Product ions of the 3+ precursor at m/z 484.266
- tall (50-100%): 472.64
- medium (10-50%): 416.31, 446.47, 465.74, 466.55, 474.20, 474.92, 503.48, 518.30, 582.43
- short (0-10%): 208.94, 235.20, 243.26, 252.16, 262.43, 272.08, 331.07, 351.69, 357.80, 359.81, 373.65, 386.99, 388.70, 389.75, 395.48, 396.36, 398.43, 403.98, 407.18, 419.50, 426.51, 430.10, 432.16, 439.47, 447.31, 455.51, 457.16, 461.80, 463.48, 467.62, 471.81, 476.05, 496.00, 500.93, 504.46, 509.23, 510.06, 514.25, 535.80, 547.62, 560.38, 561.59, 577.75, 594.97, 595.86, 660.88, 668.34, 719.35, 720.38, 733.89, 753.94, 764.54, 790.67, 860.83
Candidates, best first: {"VSTKSVSTTGSLQR": 0.40}
Observed mass: 1449.776 Da
Matched peaks: 560.38 (y5), 582.43 (y11^2+), 790.67 (b8), 446.47 (b9^2+), 416.31 (y3 or b4), 465.74 (b10-H2O^2+ or y9-H2O^2+), 474.92 (y9^2+ or b10^2+), 503.48 (y4 or b5), 518.30 (y10^2+ or b11^2+)

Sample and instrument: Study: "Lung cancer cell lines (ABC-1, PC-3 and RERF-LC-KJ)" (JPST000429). Material from Homo sapiens was analysed. Experimental condition: strain: RERF-LC-KJ; material: cells; health: lung adenocarcinoma. Enzymatic digestion was performed using trypsin. The instrument in this experiment was LTQ Orbitrap; ions were fragmented by CID. Low-resolution MS/MS; allow 0.5 m/z on fragment masses.